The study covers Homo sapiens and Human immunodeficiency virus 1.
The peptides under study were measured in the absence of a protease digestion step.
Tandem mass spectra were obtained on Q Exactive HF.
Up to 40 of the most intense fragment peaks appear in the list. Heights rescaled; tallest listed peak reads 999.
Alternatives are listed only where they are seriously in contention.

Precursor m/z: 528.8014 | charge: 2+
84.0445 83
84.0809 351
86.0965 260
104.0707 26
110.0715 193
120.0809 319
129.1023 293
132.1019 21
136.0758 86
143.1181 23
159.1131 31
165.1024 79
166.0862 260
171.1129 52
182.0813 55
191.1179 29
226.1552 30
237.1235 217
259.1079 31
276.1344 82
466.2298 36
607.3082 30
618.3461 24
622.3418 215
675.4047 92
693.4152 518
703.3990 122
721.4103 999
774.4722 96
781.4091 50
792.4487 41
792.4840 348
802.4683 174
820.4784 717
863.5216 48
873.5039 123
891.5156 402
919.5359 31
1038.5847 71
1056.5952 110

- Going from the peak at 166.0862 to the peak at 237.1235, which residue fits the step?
  A difference of 71.0373 is observed; it matches alanine (A), residue mass 71.0371.

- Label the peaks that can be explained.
  166.0862: y1 +F
237.1235: y2 +A
919.5359: y8
622.3418: b5
721.4103: b6 +V
820.4784: b7 +V
891.5156: b8 +A
703.3990: b6-H2O
802.4683: b7-H2O
873.5039: b8-H2O
693.4152: a6
792.4840: a7
863.5216: a8
1056.5952: precursor
143.1181: internal VA-CO
171.1129: internal VA
86.0965: imm(L/I)
110.0715: imm(H)
120.0809: imm(F)

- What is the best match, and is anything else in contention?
  - HTRLNVVAF (0.99)

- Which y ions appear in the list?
  y1, y2 and y8.

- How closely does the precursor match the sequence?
  The error is +0.6 ppm relative to the theoretical m/z of 528.8011.